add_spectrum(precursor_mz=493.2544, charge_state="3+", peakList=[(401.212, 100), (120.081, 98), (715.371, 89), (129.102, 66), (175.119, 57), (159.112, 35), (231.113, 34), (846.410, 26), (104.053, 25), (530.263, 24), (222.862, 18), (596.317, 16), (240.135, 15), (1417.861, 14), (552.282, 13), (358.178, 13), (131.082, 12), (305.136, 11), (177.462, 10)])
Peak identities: 175.119: y1 +R; 401.212: y3 +PE; 530.263: y4 +E; 715.371: y6 +GK; 846.410: y7 +M; 552.282: y10²⁺ +ASV; 358.178: b3-NH3; 104.053: imm. M; 120.081: imm. F
Sequence: QFVASVMGKEPER
P(correct): 99%
Theoretical neutral mass: 1476.7395 Da; Precursor mass error: +1.3 ppm; Explained intensity: 66%; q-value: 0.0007; Taxon: Nitrososphaera viennensis; Neutral mass: 1476.741 Da; Residues the ladder does not order: Q1-V3, A4-V6, G8-K9, P11-E12

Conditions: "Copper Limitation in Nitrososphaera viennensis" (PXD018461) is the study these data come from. In terms of species, the sample is from Nitrososphaera viennensis EN76. Enzyme: trypsin. The instrument in this experiment was Q Exactive Plus. The software merged each recognised isotope cluster into one peak at charge 1.